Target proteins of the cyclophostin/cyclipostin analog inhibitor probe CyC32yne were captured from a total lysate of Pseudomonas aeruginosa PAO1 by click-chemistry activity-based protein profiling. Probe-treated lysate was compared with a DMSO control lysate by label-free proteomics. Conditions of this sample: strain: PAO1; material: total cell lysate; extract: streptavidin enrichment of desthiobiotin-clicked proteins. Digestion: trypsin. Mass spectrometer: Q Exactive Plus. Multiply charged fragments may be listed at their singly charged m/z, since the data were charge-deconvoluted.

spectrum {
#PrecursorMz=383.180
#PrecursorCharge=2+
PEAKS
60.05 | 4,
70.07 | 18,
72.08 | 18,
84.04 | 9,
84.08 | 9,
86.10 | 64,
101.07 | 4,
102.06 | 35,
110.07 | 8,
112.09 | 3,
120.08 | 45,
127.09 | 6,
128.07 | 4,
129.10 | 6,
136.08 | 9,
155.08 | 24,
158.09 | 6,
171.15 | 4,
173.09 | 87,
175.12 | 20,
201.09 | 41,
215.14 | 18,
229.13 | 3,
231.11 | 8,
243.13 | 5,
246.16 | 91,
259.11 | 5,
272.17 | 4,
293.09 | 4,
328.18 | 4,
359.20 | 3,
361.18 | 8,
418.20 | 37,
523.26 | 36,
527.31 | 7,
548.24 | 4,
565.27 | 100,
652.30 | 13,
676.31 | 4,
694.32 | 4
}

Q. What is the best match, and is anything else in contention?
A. AEFGDAR 99%

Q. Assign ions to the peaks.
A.
84.04 imm. E-H2O
102.06 imm. E
112.09 imm. R-NH3
120.08 imm. F
158.09 y1-NH3
173.09 a2
175.12 y1
201.09 b2
229.13 y2-NH3
246.16 y2
361.18 y3
418.20 y4
548.24 y5-NH3
565.27 y5
676.31 y6-H2O
694.32 y6

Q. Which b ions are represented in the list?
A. b2.